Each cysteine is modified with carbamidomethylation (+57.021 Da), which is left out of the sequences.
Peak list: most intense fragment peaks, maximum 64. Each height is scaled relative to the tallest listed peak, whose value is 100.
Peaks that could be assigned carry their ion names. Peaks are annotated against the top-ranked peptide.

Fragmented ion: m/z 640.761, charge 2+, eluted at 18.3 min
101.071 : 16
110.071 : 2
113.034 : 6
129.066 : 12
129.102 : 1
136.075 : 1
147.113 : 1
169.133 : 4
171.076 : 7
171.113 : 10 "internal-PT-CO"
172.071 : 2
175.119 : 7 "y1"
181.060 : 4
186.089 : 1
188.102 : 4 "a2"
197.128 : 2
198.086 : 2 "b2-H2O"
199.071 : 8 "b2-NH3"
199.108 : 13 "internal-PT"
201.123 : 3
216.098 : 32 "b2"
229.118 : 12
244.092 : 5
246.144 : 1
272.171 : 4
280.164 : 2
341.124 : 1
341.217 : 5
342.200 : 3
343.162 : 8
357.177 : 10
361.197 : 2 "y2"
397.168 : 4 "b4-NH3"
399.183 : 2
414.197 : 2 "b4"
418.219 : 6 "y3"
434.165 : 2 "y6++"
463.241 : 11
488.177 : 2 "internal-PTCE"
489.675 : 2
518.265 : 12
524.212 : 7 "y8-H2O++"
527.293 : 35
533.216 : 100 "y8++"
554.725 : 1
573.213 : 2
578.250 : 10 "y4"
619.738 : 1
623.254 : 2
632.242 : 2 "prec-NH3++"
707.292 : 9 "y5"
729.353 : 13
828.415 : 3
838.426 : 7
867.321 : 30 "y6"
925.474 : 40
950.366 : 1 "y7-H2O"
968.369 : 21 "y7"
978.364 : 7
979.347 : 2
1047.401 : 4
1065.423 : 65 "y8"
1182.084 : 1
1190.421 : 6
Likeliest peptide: TNPTCECGWR (confidence 0.99)
Elemental formula: C51H77N17O18S2 | Monoisotopic mass: 1279.5074 Da | Intensity explained: 56% | Backbone bonds with an ion: 8 of 9 | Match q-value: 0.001 | Protein: limulus clotting factor C (NEZAVI_LOCUS6137, A0A9P0H5S6) | Neutral mass: 1279.507 Da | Specificity: one end was not made by the enzyme | Order taken from the database: T1-N2

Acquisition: Source organism: Nezara viridula. The sample: material: salivary glands; sex and stage: mature female; extract: soluble protein extract, trypsin digest. Proteins were digested with trypsin. Mass spectrometer used: Q Exactive Plus.